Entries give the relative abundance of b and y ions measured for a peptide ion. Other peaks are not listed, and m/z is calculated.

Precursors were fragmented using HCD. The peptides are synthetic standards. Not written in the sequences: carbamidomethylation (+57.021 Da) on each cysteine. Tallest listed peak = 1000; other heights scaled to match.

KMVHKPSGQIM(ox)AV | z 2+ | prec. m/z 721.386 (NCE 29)
  118.086 44 "y1"
  189.123 82 "y2"
  336.159 365 "y3"
  359.211 186 "b3"
  496.270 419 "b4"
  497.269 191 "b9²⁺"
  542.284 109 "y10²⁺"
  553.811 435 "b10²⁺"
  591.819 79 "y11²⁺"
  624.365 676 "b5"
  627.328 1000 "b11²⁺"
  657.339 98 "y12²⁺"
  662.847 932 "b12²⁺"
  818.408 506 "y8"
  946.503 231 "y9"
  993.530 98 "b9"
  1083.562 196 "y10"
  1106.614 336 "b10"

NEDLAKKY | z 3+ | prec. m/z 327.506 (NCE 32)
  182.081 490 "y1"
  219.639 72 "y3²⁺"
  255.158 947 "y4²⁺"
  310.176 1000 "y2"
  311.700 489 "y5²⁺"
  369.213 426 "y6²⁺"
  438.271 464 "y3"
  509.308 691 "y4"

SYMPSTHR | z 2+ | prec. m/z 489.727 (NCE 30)
  175.119 40 "y1"
  251.103 429 "b2"
  299.159 268 "y5²⁺"
  312.178 12 "y2"
  364.679 140 "y6²⁺"
  382.143 18 "b3"
  413.226 21 "y3"
  500.258 70 "y4"
  597.310 1000 "y5"
  728.351 248 "y6"

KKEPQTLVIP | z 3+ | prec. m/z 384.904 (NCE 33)
  116.071 1000 "y1"
  129.102 236 "b2²⁺"
  229.155 28 "y2"
  257.197 24 "b2"
  356.703 22 "b6²⁺"
  386.240 21 "b3"
  413.245 90 "b7²⁺"
  462.779 25 "b8²⁺"
  611.351 34 "b5"
  712.399 44 "b6"
  825.483 101 "b7"
  924.551 71 "b8"

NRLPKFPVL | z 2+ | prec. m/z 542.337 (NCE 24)
  132.102 11 "y1"
  231.170 20 "y2"
  271.151 37 "b2"
  328.223 554 "y3"
  378.729 44 "b6²⁺"
  384.235 103 "b3"
  427.256 227 "b7²⁺"
  475.292 166 "y4"
  476.790 1000 "b8²⁺"
  481.288 13 "b4"
  603.386 5 "y5"
  609.383 220 "b5"
  700.439 34 "y6"
  756.452 574 "b6"
  813.523 25 "y7"